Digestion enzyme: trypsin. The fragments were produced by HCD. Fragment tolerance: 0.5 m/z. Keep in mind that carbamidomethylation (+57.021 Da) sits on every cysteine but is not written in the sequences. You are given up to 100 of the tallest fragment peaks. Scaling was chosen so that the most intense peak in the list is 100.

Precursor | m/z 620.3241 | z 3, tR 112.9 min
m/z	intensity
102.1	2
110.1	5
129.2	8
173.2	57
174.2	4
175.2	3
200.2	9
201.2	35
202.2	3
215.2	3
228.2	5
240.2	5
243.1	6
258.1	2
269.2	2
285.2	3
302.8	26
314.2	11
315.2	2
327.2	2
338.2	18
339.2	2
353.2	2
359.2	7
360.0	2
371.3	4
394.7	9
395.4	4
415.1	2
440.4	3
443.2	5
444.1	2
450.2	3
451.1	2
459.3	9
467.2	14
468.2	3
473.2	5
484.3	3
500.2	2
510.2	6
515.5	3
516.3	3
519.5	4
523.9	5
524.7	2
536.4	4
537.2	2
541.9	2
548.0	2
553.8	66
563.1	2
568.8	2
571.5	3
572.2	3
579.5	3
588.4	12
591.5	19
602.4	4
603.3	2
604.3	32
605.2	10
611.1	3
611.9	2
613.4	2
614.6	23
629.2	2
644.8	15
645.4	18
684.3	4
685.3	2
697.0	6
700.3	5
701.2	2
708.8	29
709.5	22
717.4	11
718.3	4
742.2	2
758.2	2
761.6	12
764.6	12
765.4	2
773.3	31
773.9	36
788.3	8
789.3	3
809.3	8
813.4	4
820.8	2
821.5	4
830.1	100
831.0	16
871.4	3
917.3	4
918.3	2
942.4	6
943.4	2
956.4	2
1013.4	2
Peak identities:
338.2,y2+ +YR
467.2,y3+ +E
604.3,y4+ +H
302.8,y4++
717.4,y5+ +L
359.2,y5++
788.3,y6+ +A
394.7,y6++
459.3,y7++ +E
523.9,y8++ +E
588.4,y9++ +E
644.8,y10++ +L
708.8,y11++ +K
773.3,y12++ +E
830.1,y13++ +L
553.8,y13+++
591.5,y14+++ +L
201.2,b2+ +SL
314.2,b3+ +L
443.2,b4+ +E
571.5,b5+ +K
684.3,b6+ +L
813.4,b7+ +E
536.4,b9++ +EE
697.0,b12++ +ALH
761.6,b13++ +E
764.6,y12-H2O++
173.2,a2+
614.6,parent-H2O+++
110.1,H immonium
444.1,b4+ isotope
468.2,y3+ isotope
605.2,y4+ isotope
685.3,b6+ isotope
718.3,y5+ isotope
789.3,y6+ isotope
Proposed peptide: SLLEKLEEEALHEYR (0.99)
Formula: C82H131N21O28; Intensity explained: 69%; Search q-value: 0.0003; Neutral mass: 1857.950 Da